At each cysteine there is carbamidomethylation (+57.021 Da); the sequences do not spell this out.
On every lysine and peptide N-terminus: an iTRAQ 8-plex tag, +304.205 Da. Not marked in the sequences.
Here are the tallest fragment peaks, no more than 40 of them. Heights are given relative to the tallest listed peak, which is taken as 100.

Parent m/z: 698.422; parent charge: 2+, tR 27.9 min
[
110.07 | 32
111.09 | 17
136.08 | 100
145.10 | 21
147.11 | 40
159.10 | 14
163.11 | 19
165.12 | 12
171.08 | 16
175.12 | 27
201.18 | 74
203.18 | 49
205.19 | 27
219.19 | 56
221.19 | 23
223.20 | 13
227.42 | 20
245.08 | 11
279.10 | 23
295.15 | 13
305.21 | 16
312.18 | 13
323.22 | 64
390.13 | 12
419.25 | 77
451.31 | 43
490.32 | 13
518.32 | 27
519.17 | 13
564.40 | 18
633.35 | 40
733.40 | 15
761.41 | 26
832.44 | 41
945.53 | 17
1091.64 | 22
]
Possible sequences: {"NVDQAIK": "99%"}
Mods: only the fixed ones | Formula: C47[13C]14H106N16[15N]2O18 | Observed mass: 1394.829 Da
Assigned peaks: 305.21 = tag ion | 419.25 = b1 | 451.31 = y1 | 490.32 = a2 | 518.32 = b2 | 564.40 = y2 | 633.35 = b3 | 733.40 = a4 | 761.41 = b4 | 832.44 = b5 | 945.53 = b6

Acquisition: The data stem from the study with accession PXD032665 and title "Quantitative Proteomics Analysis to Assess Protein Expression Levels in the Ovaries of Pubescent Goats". The biological material was derived from Capra hircus. Recorded for this sample: strain: Anhui white goat; material: ovary; itraq mix: prepubertal and pubertal ovaries. Enzymatic digestion was performed using trypsin. Instrument: Q Exactive HF.